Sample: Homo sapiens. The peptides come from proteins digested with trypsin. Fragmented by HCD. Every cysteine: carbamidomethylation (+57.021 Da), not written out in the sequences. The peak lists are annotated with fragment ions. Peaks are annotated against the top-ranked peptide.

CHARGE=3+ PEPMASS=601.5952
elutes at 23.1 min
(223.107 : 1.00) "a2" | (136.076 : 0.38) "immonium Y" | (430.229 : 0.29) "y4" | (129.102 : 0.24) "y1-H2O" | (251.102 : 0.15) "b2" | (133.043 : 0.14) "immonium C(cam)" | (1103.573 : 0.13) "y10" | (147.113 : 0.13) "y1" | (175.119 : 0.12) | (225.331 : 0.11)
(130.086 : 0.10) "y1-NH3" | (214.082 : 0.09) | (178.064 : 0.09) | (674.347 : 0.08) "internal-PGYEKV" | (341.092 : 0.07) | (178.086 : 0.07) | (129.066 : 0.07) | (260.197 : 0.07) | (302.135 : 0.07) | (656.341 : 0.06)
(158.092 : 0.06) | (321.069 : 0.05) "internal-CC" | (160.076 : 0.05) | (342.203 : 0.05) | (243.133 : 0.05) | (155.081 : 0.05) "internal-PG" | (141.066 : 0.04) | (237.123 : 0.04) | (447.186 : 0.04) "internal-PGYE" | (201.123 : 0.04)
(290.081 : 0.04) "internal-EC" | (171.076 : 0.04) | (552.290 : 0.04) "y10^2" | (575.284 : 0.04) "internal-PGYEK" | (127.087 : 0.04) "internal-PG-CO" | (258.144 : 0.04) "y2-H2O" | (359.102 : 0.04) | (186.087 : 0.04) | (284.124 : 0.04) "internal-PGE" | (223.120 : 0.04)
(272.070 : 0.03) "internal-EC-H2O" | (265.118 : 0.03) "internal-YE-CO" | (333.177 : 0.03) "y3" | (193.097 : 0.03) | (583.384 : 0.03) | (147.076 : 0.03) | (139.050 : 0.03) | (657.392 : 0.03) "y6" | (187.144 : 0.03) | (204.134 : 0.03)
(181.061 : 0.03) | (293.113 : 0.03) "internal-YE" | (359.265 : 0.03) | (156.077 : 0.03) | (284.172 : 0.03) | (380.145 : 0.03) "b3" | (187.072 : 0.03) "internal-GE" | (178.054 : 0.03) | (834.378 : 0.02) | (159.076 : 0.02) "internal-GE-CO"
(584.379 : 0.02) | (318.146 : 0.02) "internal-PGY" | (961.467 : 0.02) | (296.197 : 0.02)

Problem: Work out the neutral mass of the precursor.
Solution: Neutral mass: 1801.764 Da; formula: (m/z − 1.00728) × 3.

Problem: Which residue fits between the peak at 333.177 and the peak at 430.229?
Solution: The gap comes to 97.052. The residue that fits is proline (P), residue mass 97.053.

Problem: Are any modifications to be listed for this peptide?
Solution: Nope.

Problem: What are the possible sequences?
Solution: SYECCPGYEKVPGEK (confidence 99%)

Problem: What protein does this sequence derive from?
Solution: Transforming growth factor-beta-induced protein ig-h3 (TGFBI, Q15582), residues 81 to 95.